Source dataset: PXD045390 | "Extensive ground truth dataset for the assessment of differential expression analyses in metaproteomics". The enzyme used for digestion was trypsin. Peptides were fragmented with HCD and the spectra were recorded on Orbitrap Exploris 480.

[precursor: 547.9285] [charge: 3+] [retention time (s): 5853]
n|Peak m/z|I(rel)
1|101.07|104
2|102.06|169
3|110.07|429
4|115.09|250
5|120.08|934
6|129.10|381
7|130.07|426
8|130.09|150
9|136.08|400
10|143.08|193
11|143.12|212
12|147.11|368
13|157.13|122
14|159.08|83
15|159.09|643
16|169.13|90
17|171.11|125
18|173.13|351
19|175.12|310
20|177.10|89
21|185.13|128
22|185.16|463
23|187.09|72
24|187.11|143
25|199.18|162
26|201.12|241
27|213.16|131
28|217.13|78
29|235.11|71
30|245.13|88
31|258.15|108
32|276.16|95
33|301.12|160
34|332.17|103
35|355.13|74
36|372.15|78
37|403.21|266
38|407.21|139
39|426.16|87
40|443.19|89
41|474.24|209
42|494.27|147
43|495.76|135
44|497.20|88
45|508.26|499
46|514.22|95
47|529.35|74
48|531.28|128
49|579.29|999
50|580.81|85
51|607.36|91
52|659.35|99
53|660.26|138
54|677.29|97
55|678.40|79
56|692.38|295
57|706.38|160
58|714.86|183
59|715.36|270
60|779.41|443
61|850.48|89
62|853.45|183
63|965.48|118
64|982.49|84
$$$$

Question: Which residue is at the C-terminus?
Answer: R, that is, arginine.

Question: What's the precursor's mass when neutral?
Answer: It is 1640.764 Da, since (m/z − 1.00728) × 3 gives that value.

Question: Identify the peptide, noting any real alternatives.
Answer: AADNAAYWSIATTMR (near certain)

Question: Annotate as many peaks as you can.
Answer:
mz,ion
175.12,y1
407.21,y3
508.26,y4
579.29,y5
692.38,y6
779.41,y7
965.48,y8
143.08,b2
372.15,b4
443.19,b5
514.22,b6
677.29,b7
474.24,y8-H2O 2+
355.13,b4-NH3
426.16,b5-NH3
497.20,b6-NH3
660.26,b7-NH3
115.09,a2
301.12,int(ADN)
136.08,imm(Y)
159.09,imm(W)

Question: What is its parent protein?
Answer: Flagellin (flaG, Q1MA28, Rhizobium johnstonii), residues 40 to 54; the same sequence is also encoded elsewhere (other genes: 19).

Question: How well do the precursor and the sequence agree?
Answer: Expected m/z 547.9278; deviation +1.2 ppm.

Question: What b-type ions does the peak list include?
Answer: b2, b4, b5, b6 and b7.

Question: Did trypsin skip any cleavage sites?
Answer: There are none.